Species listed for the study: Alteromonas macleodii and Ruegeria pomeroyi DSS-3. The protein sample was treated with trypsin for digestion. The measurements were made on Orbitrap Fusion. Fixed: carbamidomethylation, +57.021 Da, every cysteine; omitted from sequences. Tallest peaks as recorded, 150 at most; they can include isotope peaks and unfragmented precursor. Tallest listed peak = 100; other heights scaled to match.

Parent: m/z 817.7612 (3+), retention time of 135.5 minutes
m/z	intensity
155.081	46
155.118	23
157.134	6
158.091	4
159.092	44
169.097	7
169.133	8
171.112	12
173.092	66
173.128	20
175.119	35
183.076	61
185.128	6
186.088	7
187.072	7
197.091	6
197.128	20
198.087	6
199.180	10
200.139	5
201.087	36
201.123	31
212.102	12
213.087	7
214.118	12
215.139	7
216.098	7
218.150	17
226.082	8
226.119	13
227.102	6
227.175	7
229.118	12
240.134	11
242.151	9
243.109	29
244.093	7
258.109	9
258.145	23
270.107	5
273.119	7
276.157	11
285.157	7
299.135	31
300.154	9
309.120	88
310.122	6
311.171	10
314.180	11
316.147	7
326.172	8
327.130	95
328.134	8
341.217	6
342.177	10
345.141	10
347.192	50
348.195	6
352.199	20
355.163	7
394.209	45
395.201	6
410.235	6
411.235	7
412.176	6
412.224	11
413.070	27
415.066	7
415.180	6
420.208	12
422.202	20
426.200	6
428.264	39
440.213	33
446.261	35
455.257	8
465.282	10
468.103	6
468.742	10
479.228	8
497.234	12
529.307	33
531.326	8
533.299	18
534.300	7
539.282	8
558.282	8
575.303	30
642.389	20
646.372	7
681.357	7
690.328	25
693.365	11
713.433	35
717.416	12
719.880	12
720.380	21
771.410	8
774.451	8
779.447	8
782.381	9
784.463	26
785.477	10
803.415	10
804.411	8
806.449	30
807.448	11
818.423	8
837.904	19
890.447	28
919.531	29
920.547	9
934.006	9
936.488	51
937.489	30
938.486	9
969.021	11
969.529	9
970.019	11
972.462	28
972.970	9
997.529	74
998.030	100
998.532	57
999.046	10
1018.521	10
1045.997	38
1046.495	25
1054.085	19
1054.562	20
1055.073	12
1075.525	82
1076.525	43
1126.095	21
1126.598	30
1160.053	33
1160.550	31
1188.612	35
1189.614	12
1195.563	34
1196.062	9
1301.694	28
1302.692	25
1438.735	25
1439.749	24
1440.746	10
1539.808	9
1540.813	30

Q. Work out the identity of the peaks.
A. 173.092 (a2+), 183.076 (b2-H2O+), 198.087 (internal AGS-H2O), 201.087 (b2+), 216.098 (internal AGS), 242.151 (internal IGA), 243.109 (internal GAN), 258.109 (b3+), 258.145 (y2-H2O+), 273.119 (internal GQS), 276.157 (y2+), 285.157 (internal ANV), 300.154 (internal EVA), 327.130 (b4-H2O+), 328.134 (b4-H2O+ isotope), 342.177 (internal GANV), 345.141 (b4+), 347.192 (y3+), 348.195 (y3+ isotope), 352.199 (internal LTH), 415.180 (internal DEVA), 440.213 (b5-H2O+), 446.261 (y4+), 465.282 (internal LTHL), 497.234 (b6-H2O+), 558.282 (y5-NH3+), 575.303 (y5+), 690.328 (y6+), 719.880 (y13++), 803.415 (y7+), 890.447 (y8+), 969.021 (y18++), 969.529 (y18++ isotope), 997.529 (y19++), 998.030 (y19++ isotope), 998.532 (y19++ 2nd isotope), 1075.525 (y10+), 1076.525 (y10+ isotope), 1126.095 (y22++), 1126.598 (y22++ isotope), 1188.612 (y11+), 1189.614 (y11+ isotope), 1301.694 (y12+), 1302.692 (y12+ isotope), 1539.808 (y14+)

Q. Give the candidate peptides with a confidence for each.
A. EAGSIGANVLTHLLGQSIDEVAEK 0.99

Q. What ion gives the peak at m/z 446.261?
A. The peak at m/z 446.261 is assigned to y4+, which represents the last 4 residues (VAEK), charge 1+.

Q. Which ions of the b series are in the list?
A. b2, b3 and b4.